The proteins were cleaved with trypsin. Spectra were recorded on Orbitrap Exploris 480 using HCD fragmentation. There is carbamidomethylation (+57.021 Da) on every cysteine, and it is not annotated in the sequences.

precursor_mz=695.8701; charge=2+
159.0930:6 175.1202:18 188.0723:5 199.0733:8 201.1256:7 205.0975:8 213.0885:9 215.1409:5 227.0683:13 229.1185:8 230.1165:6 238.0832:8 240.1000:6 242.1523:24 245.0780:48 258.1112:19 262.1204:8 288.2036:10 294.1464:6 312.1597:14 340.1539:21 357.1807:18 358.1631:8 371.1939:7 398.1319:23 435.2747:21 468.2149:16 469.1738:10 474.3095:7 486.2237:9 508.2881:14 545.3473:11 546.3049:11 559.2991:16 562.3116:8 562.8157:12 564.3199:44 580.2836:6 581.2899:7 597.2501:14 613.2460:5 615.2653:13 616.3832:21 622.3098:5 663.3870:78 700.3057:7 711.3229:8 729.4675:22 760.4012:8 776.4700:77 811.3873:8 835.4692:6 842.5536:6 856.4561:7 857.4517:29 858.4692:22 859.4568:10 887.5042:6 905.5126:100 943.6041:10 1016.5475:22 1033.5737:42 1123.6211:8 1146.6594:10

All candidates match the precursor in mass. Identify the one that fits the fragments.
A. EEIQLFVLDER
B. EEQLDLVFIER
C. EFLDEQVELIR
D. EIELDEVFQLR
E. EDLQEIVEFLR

Final answer: E, EDLQEIVEFLR. Matched b and y ions stand at 3 for A, 5 for B, 2 for C, 2 for D and 13 for E.

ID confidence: 99%
Ion assignments: 175.1202 is y1+; 288.2036 is y2+; 435.2747 is y3+; 564.3199 is y4+; 663.3870 is y5+; 776.4700 is y6+; 905.5126 is y7+; 1033.5737 is y8+; 1146.6594 is y9+; 245.0780 is b2+; 358.1631 is b3+; 486.2237 is b4+; 615.2653 is b5+; 546.3049 is y4-H2O+; 887.5042 is y7-H2O+; 1016.5475 is y8-NH3+; 508.2881 is y8-H2O++; 227.0683 is b2-H2O+; 340.1539 is b3-H2O+; 468.2149 is b4-H2O+; 597.2501 is b5-H2O+; 711.3229 is b6-NH3+; 201.1256 is int(DL-CO); 229.1185 is int(DL); 230.1165 is int(QE-CO); 240.1000 is int(QE-H2O); 242.1523 is int(LQ); 258.1112 is int(QE); 357.1807 is int(DLQ); 371.1939 is int(LQE)